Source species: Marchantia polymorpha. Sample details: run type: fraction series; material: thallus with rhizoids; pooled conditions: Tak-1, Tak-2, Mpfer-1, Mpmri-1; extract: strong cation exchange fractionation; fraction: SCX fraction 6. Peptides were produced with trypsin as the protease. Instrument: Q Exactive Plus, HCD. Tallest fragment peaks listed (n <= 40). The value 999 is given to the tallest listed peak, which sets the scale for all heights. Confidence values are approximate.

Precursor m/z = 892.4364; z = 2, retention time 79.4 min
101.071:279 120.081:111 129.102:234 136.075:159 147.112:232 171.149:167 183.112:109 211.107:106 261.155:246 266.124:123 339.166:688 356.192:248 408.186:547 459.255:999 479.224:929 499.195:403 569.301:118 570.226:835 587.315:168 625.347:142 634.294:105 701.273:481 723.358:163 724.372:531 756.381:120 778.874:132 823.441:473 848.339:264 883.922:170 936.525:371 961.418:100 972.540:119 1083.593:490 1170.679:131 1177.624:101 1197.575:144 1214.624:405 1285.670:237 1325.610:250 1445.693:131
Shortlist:
1) [Gln->pyro-Glu]-QVQC[Carbamidomethyl]AMFIVHQPTNK - 0.99
Precursor error: +2.1 ppm
Intensity explained: 68%
Backbone bonds with an ion: 12 of 14
From protein: Ribulose bisphosphate carboxylase small subunit, chloroplastic (RBCS, A0A2R6WBM0)
Organism: Marchantia polymorpha
Measured neutral mass: 1782.858 Da
Residues the ladder does not order: Q1-V2, P12-T13
Fragment annotation: 147.112 (y1+) | 261.155 (y2+) | 459.255 (y4+) | 587.315 (y5+) | 724.372 (y6+) | 823.441 (y7+) | 936.525 (y8+) | 1083.593 (y9+) | 1214.624 (y10+) | 1285.670 (y11+) | 1445.693 (y12+) | 723.358 (y12++) | 211.107 (b2+) | 339.166 (b3+) | 499.195 (b4+) | 701.273 (b6+) | 848.339 (b7+) | 961.418 (b8+) | 1325.610 (b11+) | 129.102 (y1-H2O+) | 569.301 (y5-H2O+) | 778.874 (y13-NH3++) | 183.112 (a2+) | 883.922 (precursor-NH3++) | 266.124 (int HQ) | 101.071 (imm. Q) | 120.081 (imm. F)